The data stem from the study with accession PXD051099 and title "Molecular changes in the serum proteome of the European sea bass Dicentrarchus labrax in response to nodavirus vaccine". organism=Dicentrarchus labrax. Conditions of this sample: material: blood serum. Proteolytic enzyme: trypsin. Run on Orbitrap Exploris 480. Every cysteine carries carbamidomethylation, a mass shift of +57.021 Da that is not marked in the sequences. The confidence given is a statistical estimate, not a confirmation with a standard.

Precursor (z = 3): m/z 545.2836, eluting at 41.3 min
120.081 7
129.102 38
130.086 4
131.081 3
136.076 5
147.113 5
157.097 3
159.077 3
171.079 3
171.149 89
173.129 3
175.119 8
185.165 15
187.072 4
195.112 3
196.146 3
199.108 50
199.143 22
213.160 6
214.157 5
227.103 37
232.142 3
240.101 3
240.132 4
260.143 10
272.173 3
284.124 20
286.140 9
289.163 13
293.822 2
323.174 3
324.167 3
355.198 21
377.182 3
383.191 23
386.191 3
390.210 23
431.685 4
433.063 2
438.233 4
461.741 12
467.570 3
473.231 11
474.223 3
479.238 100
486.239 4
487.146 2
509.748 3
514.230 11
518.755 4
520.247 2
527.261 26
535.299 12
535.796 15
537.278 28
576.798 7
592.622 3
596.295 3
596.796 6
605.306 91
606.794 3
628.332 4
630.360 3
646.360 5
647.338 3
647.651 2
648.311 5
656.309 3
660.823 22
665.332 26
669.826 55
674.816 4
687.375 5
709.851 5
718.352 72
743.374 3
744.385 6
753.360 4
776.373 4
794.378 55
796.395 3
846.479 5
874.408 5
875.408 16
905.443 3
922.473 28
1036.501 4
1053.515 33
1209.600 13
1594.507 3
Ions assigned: y1 (175.119), y2 (232.142), y3 (289.163), y4 (390.210), y5 (537.278), y6 (665.332), y7 (794.378), y8 (922.473), y8(2+) (461.741), y9 (1053.515), y9(2+) (527.261), y10(2+) (576.798), y11 (1209.600), y11(2+) (605.306), y12(2+) (669.826), y13(2+) (718.352), y13(3+) (479.238), b2 (199.143), y5-NH3 (520.247), y6-NH3 (648.311), y6-H2O(2+) (324.167), y7-H2O (776.373), y8-NH3 (905.443), y11-H2O(2+) (596.295), y11-NH3(2+) (596.796), y12-H2O(2+) (660.823), a2 (171.149), internal GV-CO (129.102), internal TG-CO (131.081), internal GV (157.097), internal TG (159.077), internal EG (187.072), internal PE-CO (199.108), internal PE (227.103), internal MK (260.143), internal PEG (284.124), internal EGV (286.140), internal QFT (377.182), internal VPEG (383.191), internal PEGVM (514.230), imm. F (120.081)
ID: VVPEGVMKEQFTGGR
Estimated probability: 99%
Close rivals: n/a
PTMs: none
Formula: C71H116N20O22S
Theoretical neutral mass: 1632.8294 Da
Precursor error: -0.2 ppm
Cleavages seen: 13 of 14
Observed mass: 1632.829 Da
Order not shown by the fragments: none